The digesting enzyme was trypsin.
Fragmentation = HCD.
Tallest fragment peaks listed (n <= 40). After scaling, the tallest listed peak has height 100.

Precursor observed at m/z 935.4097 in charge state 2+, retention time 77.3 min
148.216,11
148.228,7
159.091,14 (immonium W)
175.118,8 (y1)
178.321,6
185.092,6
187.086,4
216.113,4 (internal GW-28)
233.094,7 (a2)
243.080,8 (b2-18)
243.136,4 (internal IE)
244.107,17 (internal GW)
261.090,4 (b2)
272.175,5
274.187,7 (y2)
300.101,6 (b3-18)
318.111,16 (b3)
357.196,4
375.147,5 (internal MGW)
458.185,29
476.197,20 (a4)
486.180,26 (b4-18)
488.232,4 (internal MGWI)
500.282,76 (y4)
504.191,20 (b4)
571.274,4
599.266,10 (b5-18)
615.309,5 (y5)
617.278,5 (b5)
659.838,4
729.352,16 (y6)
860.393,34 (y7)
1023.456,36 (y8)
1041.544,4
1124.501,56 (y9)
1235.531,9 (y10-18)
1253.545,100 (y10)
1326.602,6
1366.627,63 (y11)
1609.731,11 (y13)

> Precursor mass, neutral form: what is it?
1868.805 Da, found by subtracting 1.00728 from the m/z and multiplying the difference by 2.

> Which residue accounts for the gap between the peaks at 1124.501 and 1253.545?
Subtraction gives 129.044, which matches the residue mass of glutamate (E) (129.043).

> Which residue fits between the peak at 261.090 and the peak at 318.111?
That is a gap of 57.021, so it matches glycine (G) (residue mass 57.021).

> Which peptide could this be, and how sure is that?
1. EMGWIETYMNDPEVR - 0.99

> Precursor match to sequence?
Calc. m/z 935.4109, error -1.3 ppm.

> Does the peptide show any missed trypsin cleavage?
No.